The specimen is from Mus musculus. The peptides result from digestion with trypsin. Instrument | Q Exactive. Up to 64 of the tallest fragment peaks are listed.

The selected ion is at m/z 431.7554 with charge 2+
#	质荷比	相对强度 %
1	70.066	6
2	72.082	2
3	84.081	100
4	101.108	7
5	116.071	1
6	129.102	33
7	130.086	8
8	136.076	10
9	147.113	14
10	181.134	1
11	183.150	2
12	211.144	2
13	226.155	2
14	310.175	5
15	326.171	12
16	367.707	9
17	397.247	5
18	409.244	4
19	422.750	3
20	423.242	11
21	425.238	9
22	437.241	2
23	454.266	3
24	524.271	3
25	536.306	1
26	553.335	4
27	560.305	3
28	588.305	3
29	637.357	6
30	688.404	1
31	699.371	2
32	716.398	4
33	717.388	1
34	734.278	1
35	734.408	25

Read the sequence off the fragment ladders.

Given a precursor m/z of 431.7554 and a charge of 2+, the neutral mass equals 861.496 Da.

Beginning at water plus a proton (19.018), read the y ions from the C-terminus:
y1 147.113: +128.095 = K
y2 310.175: +163.062 = Y
y3 409.244: +99.069 = V
y4 524.271: +115.027 = D
y5 637.357: +113.086 = L/I
y6 734.408: +97.051 = P
Spacing between the final y ion and MH+: 128.10 = K

b ladder, read from the N-terminal end, beginning with a proton (1.007):
b2 226.155: +225.148 = maybe K + P; order not shown
b4 454.266: +228.111 = maybe D + L/I, or E + V, or M + P; order not shown
b5 553.335: +99.069 = V
b6 716.398: +163.063 = Y
MH+ less water exceeds the last b ion by 128.09, corresponding to K

Answer: the peptide is KPLDVYK, with calculated mass 861.496 Da. The ladders do not distinguish L from I.

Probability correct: 99%
Labelled peaks: 147.11 [y1 +K], 310.18 [y2 +Y], 409.24 [y3 +V], 524.27 [y4 +D], 637.36 [y5 +L], 734.41 [y6 +P], 367.71 [y6²⁺], 226.16 [b2 +KP], 454.27 [b4 +LD], 553.34 [b5 +V], 716.40 [b6 +Y], 129.10 [y1-H2O], 130.09 [y1-NH3], 717.39 [y6-NH3], 437.24 [b4-NH3], 536.31 [b5-NH3], 699.37 [b6-NH3], 101.11 [a1], 688.40 [a6], 422.75 [precursor-H2O²⁺], 423.24 [precursor-NH3²⁺], 183.15 [internal PL-CO], 211.14 [internal PL], 326.17 [internal PLD], 425.24 [internal PLDV], 588.31 [internal PLDVY], 70.07 [immonium P], 72.08 [immonium V], 84.08 [immonium K-NH3], 136.08 [immonium Y]